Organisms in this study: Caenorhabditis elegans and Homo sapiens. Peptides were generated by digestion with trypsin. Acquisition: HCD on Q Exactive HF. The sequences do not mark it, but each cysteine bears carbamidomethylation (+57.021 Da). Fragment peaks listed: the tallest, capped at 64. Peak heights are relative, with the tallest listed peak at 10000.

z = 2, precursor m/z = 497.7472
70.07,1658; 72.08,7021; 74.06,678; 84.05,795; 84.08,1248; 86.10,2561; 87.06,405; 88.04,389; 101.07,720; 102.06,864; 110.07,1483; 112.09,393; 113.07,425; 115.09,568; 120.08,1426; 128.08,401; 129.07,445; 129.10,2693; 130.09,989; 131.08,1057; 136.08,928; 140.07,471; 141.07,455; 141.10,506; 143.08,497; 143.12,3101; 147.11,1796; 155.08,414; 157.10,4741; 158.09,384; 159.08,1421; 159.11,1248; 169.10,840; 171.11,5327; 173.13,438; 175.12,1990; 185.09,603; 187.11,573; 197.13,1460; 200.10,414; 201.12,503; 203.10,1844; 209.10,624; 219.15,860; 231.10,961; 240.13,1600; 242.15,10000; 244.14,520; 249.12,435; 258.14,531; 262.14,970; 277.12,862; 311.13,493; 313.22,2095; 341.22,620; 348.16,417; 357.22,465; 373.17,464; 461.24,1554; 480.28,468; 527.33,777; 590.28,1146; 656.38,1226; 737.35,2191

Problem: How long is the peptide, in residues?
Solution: 9 amino acid residues.

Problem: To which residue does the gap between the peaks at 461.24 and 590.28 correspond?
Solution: Difference 129.04, in line with glutamate (E) (residue mass 129.04).

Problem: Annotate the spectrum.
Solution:
- 72.08: V immonium
- 84.05: E-H2O immonium
- 84.08: K-NH3 immonium
- 88.04: D immonium
- 101.07: Q immonium
- 102.06: E immonium
- 120.08: F immonium
- 129.10: y1-H2O
- 130.09: y1-NH3
- 131.08: a2
- 141.07: b2-H2O
- 147.11: y1
- 159.08: b2
- 240.13: b3-H2O
- 258.14: b3
- 262.14: y2
- 348.16: FEA internal
- 373.17: y3-NH3
- 461.24: y4
- 590.28: y5
- 737.35: y6

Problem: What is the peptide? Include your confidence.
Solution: ASVFEAQDK
Certainty: confident, 99%
Other possibilities: -

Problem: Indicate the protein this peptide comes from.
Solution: Peptidase S1 domain-containing protein (try-14, Q9GPA1, Caenorhabditis elegans), residues 269 to 277.